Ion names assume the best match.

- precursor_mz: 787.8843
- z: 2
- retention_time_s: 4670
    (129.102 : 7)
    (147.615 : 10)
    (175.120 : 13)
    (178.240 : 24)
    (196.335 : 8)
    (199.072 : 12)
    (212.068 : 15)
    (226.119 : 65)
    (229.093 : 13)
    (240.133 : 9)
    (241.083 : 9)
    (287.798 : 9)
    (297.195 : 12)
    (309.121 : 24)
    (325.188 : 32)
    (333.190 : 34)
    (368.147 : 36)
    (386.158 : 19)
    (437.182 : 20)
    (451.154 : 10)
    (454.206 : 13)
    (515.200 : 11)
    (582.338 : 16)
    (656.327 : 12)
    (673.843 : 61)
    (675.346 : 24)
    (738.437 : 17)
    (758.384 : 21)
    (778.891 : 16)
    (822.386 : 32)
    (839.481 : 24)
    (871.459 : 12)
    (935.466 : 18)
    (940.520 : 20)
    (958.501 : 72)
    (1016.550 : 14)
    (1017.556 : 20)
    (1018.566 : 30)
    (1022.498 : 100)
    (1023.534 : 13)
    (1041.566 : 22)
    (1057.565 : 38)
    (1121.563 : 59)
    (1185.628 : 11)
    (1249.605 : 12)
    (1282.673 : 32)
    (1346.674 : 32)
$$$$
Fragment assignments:
175.120  y1 +R
333.190  y3 +GT
675.346  y6 +LND
822.386  y7 +M(ox)
935.466  y8 +L
1022.498  y9 +S
1121.563  y10 +V
1346.674  y12 +PQ
673.843  y12++
229.093  b2 +NN
454.206  b4 +PQ
758.384  y7-CH4SO
958.501  y9-CH4SO
1057.565  y10-CH4SO
1185.628  y11-CH4SO
1282.673  y12-CH4SO
212.068  b2-NH3
309.121  b3-NH3
437.182  b4-NH3
778.891  precursor-H2O++
226.119  int. PQ
325.188  int. PQV
Interpretation: NNPQVSLM(ox)LNDGTR
Confidence in the match: high
Alternatives: n/a
Mass error: +1.4 ppm
Intensity explained: 66%
Cleavages seen: 8 of 13
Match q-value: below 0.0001
Source protein: ERGIC-53-like protein (ile-1, G5EDE8)
Protein positions: 144-157
Species: Caenorhabditis elegans
Observed mass: 1573.754 Da
Order not shown by the fragments: P3-Q4, L9-D11, G12-T13

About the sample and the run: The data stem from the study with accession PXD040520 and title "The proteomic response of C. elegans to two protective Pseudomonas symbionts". Material from Caenorhabditis elegans was analysed. The sample: material: whole body; genotype: wild type; treatment: Escherichia coli OP50 (control); time: 12 h post L4 (young adult); medium: peptone-free medium plates. Protease used: trypsin. Which instrument and fragmentation? Orbitrap Fusion Lumos and HCD.